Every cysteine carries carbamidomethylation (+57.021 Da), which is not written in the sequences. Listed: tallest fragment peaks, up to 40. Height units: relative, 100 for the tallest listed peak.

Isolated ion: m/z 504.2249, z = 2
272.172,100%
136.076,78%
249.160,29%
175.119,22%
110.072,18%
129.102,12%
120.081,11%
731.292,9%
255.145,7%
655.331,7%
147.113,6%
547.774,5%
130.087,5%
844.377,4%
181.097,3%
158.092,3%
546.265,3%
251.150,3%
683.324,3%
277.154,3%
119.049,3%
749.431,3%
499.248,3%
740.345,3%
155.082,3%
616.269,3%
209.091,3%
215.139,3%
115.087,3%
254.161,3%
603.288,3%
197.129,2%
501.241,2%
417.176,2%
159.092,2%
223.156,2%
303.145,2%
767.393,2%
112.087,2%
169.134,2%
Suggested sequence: YLDDNDPR - 0.99
Modified residues: none | Chemical formula: C42H62N12O17 | Error: -0.3 ppm | Explained intensity: 69% | Neutral mass: 1006.435 Da
Annotated peaks:
- y2, 272.172
- immonium Y, 136.076
- a2, 249.160
- y1, 175.119
- y6, 731.292
- y2-NH3, 255.145
- y7, 844.377
- y1-NH3, 158.092
- b2, 277.154
- y5, 616.269
- y2-H2O, 254.161
- y4, 501.241
- immonium R-NH3, 112.087

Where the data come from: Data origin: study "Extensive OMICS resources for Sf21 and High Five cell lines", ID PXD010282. Species in the dataset: Spodoptera frugiperda and Trichoplusia ni. Protease used: trypsin. Multiply charged fragments may be listed at their singly charged m/z, since the data were charge-deconvoluted.